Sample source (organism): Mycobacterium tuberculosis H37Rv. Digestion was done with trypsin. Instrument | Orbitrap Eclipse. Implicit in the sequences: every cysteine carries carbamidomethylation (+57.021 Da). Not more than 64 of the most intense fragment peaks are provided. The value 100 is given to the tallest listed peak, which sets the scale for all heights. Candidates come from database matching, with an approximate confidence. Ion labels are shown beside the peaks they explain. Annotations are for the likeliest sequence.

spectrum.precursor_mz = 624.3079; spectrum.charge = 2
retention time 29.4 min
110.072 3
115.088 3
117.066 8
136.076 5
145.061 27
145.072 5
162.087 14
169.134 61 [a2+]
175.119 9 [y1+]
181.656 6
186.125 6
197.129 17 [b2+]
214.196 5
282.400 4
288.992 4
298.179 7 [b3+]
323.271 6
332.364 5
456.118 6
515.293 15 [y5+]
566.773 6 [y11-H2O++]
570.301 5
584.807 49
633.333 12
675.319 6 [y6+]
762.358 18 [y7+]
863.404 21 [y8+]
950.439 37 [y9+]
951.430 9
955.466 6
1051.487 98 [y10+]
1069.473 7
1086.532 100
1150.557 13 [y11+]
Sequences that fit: {"PVTSTSCPTAAR": 0.99}
Intensity explained: 51% | Bonds covered: 8 of 11 | From protein: Conserved protein (Rv2405, P71738) | Organism: Mycobacterium tuberculosis | Residues whose order the peaks leave open: P8-A11